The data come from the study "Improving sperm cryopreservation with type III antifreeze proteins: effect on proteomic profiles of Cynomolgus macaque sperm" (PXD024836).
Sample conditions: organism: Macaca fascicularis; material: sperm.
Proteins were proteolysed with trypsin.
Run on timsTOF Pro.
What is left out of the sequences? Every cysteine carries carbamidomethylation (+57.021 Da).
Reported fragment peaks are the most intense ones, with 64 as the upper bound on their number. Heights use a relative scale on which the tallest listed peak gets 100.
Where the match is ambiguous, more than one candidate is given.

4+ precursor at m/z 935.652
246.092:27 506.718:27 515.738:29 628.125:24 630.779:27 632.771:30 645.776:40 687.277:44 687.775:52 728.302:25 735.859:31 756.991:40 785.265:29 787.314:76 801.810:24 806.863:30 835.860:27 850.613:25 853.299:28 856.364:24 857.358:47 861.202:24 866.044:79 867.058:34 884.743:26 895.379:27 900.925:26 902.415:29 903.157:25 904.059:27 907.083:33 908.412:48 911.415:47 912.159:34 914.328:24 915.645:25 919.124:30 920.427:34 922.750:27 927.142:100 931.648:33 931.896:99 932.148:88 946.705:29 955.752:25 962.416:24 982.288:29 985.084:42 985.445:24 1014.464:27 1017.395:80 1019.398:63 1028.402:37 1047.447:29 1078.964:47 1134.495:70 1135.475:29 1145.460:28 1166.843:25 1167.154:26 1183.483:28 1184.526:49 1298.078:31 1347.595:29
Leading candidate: no peptide assigned
Neutral mass: 3738.579 Da